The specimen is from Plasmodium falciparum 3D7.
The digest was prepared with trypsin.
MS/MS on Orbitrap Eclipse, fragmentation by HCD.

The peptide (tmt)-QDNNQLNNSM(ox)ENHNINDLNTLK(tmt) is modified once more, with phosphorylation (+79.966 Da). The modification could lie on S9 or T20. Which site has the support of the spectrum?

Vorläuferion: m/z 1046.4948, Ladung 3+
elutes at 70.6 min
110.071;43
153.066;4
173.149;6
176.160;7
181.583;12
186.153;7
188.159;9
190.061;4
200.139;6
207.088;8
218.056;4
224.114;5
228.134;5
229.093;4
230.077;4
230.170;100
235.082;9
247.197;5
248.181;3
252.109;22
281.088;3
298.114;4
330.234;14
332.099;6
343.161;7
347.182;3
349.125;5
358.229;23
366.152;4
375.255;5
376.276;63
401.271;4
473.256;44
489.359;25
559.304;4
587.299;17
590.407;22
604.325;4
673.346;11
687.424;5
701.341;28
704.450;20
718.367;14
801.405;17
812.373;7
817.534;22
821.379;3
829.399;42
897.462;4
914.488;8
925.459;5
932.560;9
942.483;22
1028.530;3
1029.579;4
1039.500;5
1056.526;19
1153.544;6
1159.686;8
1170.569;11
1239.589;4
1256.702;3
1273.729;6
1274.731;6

Agreement with y3 at 590.407, y4 at 704.450 and y5 at 817.534 is found for S9 but not for T20. Site assignment: S9 ((tmt)-QDNNQLNNS(ph)M(ox)ENHNINDLNTLK(tmt)).

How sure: near certain
Assigned peaks:
| m/z | ion |
|---|---|
| 110.071 | imm. H |
| 200.139 | LN-CO internal |
| 224.114 | NH-CO internal |
| 228.134 | LN internal |
| 229.093 | NN internal |
| 230.077 | DN internal |
| 230.170 | tag ion |
| 252.109 | NH internal |
| 330.234 | a1 |
| 343.161 | IND internal |
| 358.229 | b1 |
| 366.152 | NHN internal |
| 376.276 | y1 |
| 473.256 | b2 |
| 489.359 | y2 |
| 559.304 | a3 |
| 587.299 | b3 |
| 590.407 | y3 |
| 673.346 | a4 |
| 687.424 | y4-NH3 |
| 701.341 | b4 |
| 704.450 | y4 |
| 801.405 | a5 |
| 812.373 | b5-NH3 |
| 817.534 | y5 |
| 829.399 | b5 |
| 914.488 | a6 |
| 925.459 | b6-NH3 |
| 932.560 | y6 |
| 942.483 | b6 |
| 1028.530 | a7 |
| 1029.579 | y7-NH3 |
| 1039.500 | b7-NH3 |
| 1056.526 | b7 |
| 1153.544 | b8-NH3 |
| 1159.686 | y8 |
| 1170.569 | b8 |
| 1239.589 | b9-H3PO4 |
| 1256.702 | y9-NH3 |
| 1273.729 | y9 |
| 1274.731 | y9 isotope |